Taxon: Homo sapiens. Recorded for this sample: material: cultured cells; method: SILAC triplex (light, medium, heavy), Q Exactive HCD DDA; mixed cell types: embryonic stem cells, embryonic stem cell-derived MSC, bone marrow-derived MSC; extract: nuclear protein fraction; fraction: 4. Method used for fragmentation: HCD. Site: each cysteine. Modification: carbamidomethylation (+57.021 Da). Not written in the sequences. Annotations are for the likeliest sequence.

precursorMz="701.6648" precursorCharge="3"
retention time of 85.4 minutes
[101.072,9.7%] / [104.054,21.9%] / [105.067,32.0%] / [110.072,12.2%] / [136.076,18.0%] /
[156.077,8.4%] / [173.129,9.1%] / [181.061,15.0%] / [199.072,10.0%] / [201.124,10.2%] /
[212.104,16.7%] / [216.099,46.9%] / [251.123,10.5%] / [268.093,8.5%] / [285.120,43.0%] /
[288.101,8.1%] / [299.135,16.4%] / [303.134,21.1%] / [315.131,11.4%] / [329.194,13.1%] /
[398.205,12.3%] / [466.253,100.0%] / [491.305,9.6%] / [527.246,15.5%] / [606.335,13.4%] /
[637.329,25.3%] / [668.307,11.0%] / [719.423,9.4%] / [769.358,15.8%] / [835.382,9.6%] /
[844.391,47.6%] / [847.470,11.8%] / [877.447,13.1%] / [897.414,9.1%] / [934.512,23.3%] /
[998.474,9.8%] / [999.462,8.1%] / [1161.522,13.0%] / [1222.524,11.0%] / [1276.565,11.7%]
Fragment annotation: 466.25 = y4, 844.39 = y15++, 216.10 = b2, 285.12 = b3-H2O, 303.13 = b3, 136.08 = imm. Y, 212.10 = internal PN, 299.14 = internal PNS, 769.36 = y7, 527.25 = internal PNSLD, 1161.52 = y10, 398.21 = b4-H2O, 110.07 = imm. H, 1276.57 = y11, 668.31 = y6, 201.12 = internal SL, 199.07 = b2-NH3, 998.47 = y9, 101.07 = imm. Q, 835.38 = y15-H2O++, 173.13 = internal SL-CO, 897.41 = y8, 156.08 = y1, 999.46 = y18-H2O++
Peptide candidates: {"SQSLPNSLDYTQTSDPGRH": "99%"}
Mods: none; Error: +2.9 ppm; Matched intensity: 67%; Neutral mass: 2101.973 Da; Order taken from the database: S1-Q2, P5-L8, S14-D15, P16-R18